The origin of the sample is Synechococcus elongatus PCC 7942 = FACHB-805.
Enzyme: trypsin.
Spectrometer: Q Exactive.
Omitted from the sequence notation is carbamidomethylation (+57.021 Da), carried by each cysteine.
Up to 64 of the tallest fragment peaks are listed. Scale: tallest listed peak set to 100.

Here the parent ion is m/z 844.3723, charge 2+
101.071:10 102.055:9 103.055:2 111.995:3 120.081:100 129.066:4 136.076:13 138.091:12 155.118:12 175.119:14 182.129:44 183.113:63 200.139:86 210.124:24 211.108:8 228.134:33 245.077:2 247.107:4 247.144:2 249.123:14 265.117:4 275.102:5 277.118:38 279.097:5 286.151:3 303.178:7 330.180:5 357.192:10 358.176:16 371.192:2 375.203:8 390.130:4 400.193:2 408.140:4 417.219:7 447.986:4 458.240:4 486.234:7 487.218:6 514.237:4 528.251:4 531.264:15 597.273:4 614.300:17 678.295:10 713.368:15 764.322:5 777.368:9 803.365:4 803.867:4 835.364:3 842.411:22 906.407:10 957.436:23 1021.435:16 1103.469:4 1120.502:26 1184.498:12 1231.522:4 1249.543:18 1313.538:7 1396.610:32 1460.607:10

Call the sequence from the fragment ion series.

The precursor, m/z 844.3723 with charge state 2+, has neutral mass 1686.730 Da.

From a start of water plus a proton (19.018), the y ions read from the C-terminal end:
y1 175.119: +156.101 = R
y2 303.178: +128.059 = Q
y3 417.219: +114.041 = N
y4 531.264: +114.045 = N
y5 678.295: +147.031 = M(+15.99)
y6 777.368: +99.073 = V
y7 906.407: +129.039 = E
y8 1021.435: +115.028 = D
y9 1184.498: +163.063 = Y
y10 1313.538: +129.040 = E
y11 1460.607: +147.069 = F
The whole peptide (MH+) lies 227.13 above the last y ion, matching a gap that fits A + R, or L/I + N, or Q + V (order open)

b series, read from the N-terminus, starting from a proton (1.007):
b2 228.134: +227.127 = a gap that fits A + R, or L/I + N, or Q + V (order open)
b3 375.203: +147.069 = F

Result: [227.127]FEYDEVM[Oxidation]NNQR, incomplete where a mass is shown.

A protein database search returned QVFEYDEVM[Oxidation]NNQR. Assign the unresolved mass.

227.127 Da is QV, whose residues add up to 227.127.
Its calculated mass is 1686.731 Da, and the precursor gives 1686.730.

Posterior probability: 99%
Peak identities: 101.071 [a1]; 102.055 [Imm-E]; 120.081 [Imm-F]; 136.076 [Imm-Y]; 175.119 [y1]; 200.139 [a2]; 210.124 [b2-H2O]; 211.108 [b2-NH3]; 228.134 [b2]; 245.077 [internal DE]; 247.144 [internal VF]; 249.123 [internal FE-CO]; 277.118 [internal FE]; 279.097 [internal YD]; 286.151 [y2-NH3]; 303.178 [y2]; 357.192 [b3-H2O]; 358.176 [b3-NH3]; 375.203 [b3]; 390.130 [internal EYD-H2O]; 400.193 [y3-NH3]; 408.140 [internal EYD]; 417.219 [y3]; 486.234 [b4-H2O]; 487.218 [b4-NH3]; 514.237 [y4-NH3]; 531.264 [y4]; 614.300 [y5-CH4SO]; 678.295 [y5]; 713.368 [y6-CH4SO]; 764.322 [b6-H2O]; 777.368 [y6]; 835.364 [prec-H2O++]; 842.411 [y7-CH4SO]; 906.407 [y7]; 957.436 [y8-CH4SO]; 1021.435 [y8]; 1120.502 [y9-CH4SO]; 1184.498 [y9]; 1249.543 [y10-CH4SO]; 1313.538 [y10]; 1396.610 [y11-CH4SO]; 1460.607 [y11]